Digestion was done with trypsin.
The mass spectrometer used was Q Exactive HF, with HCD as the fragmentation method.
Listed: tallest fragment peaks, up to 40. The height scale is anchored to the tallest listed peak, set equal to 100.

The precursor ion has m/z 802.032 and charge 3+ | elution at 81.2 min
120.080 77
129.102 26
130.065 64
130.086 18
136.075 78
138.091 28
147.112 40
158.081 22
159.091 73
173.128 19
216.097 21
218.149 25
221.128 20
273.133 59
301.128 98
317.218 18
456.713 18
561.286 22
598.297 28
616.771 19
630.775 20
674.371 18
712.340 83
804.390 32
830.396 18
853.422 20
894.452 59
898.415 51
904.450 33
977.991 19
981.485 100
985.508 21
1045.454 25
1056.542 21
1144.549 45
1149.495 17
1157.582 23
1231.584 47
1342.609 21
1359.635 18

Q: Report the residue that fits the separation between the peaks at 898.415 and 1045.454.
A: Measured gap 147.039 versus residue mass 147.035: a match to methionine (M) with oxidation.

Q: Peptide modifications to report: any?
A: Yes, record oxidation on M8.

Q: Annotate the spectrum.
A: 981.485 is y9, 301.128 is b2, 712.340 is b6, 136.075 is immonium Y, 159.091 is immonium W, 894.452 is y8, 273.133 is a2, 898.415 is b7, 1231.584 is y11, 1144.549 is y10, 147.112 is y1, 598.297 is b5, 129.102 is y1-18, 218.149 is y2, 1045.454 is b8, 561.286 is y5, 1342.609 is y12-17, 216.097 is internal-QS, 630.775 is b10(2+), 1359.635 is y12, 674.371 is y6, 130.086 is y1-17, 317.218 is y3

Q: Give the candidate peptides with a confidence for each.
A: HYPSINWM(ox)QSYSGYLEDVAK
Confidence: 0.99